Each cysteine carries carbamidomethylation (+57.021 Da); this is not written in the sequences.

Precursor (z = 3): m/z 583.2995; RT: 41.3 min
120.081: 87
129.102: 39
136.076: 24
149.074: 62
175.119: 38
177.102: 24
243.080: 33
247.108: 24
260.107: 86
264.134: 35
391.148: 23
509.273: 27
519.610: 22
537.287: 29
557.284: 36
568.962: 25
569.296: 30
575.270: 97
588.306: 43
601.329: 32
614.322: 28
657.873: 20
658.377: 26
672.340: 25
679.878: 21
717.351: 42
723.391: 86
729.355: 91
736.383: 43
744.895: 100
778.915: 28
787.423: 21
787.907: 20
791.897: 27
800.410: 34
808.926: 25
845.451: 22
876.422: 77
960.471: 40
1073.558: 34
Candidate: MQMLK[Carbamyl]LDKENAIDR [20%]; else MQMLK[Carbamyl]LDKENALDR [20%]
I/L variants: identical fragment masses.
Precursor neutral mass: 1746.877 Da
Identified fragments (first sequence): 175.119 [y1] | 243.080 [b2-NH3] | 260.107 [b2] | 391.148 [b3] | 537.287 [y9^2] | 588.306 [y5] | 614.322 [y10-NH3^2] | 717.351 [y6] | 736.383 [y12-NH3^2] | 744.895 [y12^2] | 800.410 [y13-NH3^2] | 808.926 [y13^2] | 845.451 [y7] | 960.471 [y8] | 1073.558 [y9]

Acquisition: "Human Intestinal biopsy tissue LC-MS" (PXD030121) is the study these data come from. The sample was prepared from Homo sapiens. Proteolysis was carried out with trypsin. Measured on Orbitrap Exploris 480 (HCD).